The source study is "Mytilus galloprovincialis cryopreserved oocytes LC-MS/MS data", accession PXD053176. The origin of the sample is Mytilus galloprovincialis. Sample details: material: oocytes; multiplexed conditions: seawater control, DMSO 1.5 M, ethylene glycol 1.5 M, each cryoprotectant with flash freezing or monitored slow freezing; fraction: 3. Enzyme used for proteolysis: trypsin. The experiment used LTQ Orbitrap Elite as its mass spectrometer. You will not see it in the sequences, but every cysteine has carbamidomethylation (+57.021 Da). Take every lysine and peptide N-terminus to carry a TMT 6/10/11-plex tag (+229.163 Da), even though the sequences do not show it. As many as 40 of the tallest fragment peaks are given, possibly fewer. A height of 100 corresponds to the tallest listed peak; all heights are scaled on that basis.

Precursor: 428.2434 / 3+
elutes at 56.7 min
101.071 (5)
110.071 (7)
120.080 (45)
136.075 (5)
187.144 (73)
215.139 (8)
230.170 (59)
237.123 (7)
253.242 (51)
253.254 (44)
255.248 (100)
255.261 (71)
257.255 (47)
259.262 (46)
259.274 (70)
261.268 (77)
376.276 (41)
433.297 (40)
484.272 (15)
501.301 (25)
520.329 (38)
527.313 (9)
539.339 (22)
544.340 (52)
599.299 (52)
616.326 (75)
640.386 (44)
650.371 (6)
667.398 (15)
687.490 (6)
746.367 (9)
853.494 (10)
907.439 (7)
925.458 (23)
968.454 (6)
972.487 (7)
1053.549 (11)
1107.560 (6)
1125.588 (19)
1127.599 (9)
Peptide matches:
* RDDFSGK, 99%
Molecular formula: C50[13C]8H93N13[15N]2O17
Mass error: +0.1 ppm
Explained intensity: 34%
Bonds covered: 5 of 6
From protein: ZP domain-containing protein (MGAL_10B092355A, A0A8B6GHH0)
Organism: Mytilus galloprovincialis
Observed mass: 1281.708 Da
Residues whose order the peaks leave open: R1-D2
Peaks accounted for:
101.071 (5) [?]
110.071 (7) [?]
120.080 (45) [F immonium]
136.075 (5) [?]
187.144 (73) [?]
215.139 (8) [?]
230.170 (59) [tag ion]
237.123 (7) [?]
253.242 (51) [?]
253.254 (44) [?]
255.248 (100) [?]
255.261 (71) [?]
257.255 (47) [?]
259.262 (46) [?]
259.274 (70) [?]
261.268 (77) [?]
376.276 (41) [y1]
433.297 (40) [y2]
484.272 (15) [b2-17]
501.301 (25) [b2]
520.329 (38) [y3]
527.313 (9) [?]
539.339 (22) [?]
544.340 (52) [?]
599.299 (52) [b3-17]
616.326 (75) [b3]
640.386 (44) [?]
650.371 (6) [y4-17]
667.398 (15) [y4]
687.490 (6) [?]
746.367 (9) [b4-17]
853.494 (10) [?]
907.439 (7) [b6]
925.458 (23) [?]
968.454 (6) [?]
972.487 (7) [?]
1053.549 (11) [?]
1107.560 (6) [?]
1125.588 (19) [?]
1127.599 (9) [?]